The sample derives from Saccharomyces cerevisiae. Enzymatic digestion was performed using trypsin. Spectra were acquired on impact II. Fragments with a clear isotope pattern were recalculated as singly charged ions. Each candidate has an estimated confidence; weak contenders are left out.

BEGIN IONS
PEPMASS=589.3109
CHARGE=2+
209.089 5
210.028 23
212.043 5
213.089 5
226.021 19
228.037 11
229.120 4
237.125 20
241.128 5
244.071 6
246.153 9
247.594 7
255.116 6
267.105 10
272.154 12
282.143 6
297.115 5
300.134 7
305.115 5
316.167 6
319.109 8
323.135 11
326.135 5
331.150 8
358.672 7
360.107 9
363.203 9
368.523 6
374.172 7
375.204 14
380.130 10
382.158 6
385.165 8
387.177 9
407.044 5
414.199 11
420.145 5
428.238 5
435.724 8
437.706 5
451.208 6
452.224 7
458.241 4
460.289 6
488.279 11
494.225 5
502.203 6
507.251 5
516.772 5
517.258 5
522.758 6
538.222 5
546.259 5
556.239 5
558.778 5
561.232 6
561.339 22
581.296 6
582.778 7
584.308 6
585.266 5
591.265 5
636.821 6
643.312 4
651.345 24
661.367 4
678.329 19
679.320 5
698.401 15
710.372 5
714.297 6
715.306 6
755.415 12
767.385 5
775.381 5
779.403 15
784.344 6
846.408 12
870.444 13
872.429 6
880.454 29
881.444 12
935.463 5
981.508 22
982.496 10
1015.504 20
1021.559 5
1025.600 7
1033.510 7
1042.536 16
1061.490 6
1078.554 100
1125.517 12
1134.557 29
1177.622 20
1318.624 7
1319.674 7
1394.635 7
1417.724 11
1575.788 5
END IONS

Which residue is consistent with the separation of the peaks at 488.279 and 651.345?
Subtraction gives 163.066, which matches the residue mass of tyrosine (Y) (163.063).

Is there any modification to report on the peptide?
No.

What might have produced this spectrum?
* VPTTQYLEAR | 90%

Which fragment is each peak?
246.15 [y_2], 375.20 [y_3], 488.28 [y_4], 651.35 [y_5], 779.40 [y_6], 880.45 [y_7], 981.51 [y_8], 1078.55 [y_9], 1177.62 [parent], 494.23 [TTQY internal]

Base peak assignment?
Peak at m/z 1078.554, assigned y_9: the last 9 residues (PTTQYLEAR), charge 1+.